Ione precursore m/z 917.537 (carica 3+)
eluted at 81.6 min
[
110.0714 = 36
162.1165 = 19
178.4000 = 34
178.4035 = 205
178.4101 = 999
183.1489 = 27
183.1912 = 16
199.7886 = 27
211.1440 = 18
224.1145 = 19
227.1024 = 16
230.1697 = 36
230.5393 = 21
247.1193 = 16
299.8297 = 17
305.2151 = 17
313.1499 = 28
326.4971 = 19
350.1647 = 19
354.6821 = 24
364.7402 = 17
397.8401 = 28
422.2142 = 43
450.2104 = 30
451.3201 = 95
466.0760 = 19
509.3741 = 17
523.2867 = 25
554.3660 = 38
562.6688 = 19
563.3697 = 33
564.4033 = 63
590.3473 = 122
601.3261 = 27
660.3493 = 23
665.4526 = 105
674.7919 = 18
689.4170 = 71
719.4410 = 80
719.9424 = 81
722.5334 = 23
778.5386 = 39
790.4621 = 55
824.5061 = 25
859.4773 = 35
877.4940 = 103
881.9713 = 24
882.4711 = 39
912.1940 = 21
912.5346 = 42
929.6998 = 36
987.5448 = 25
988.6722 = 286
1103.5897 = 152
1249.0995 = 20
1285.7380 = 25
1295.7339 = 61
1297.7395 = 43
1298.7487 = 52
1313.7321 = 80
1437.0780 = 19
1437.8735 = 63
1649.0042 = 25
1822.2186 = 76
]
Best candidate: [TMTpro]-GLDVTSPEPLPTNHPLLTLK[TMTpro] (confidence 99%)
Mods: a TMTpro tag on the N-terminus and a TMTpro tag on K20 | Chemical formula: C113[13C]14H210N26[15N]4O36 | Bond coverage: 12 of 19 | Protein: Glyoxylate reductase/hydroxypyruvate reductase (GRHPR, Q9UBQ7) | Protein positions: 267-286 | Species: Homo sapiens | Precursor neutral mass: 2749.589 Da | Peptide ends: one end was not made by the enzyme
Peak labels: 451.32 (y1); 564.40 (y2); 665.45 (y3); 778.54 (y4); 988.67 (y6); 563.37 (y7^2); 1437.87 (y10); 719.44 (y10^2); 824.51 (y12^2); 590.35 (b3); 689.42 (b4); 790.46 (b5); 877.49 (b6); 1103.59 (b8); 1313.73 (b10); 881.97 (b14^2); 554.37 (y7-18^2); 859.48 (b6-18); 1285.74 (a10); 313.15 (internal-PTN); 450.21 (internal-PTNH); 523.29 (internal-PLPTN); 660.35 (internal-PLPTNH); 110.07 (imm H); 305.22 (whole tag); 719.94 (y10^2 13C); 882.47 (b14^2 13C)

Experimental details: The sample material stems from Homo sapiens. Cleaved with trypsin. Mass spectrometer Orbitrap Fusion Lumos, fragmentation HCD.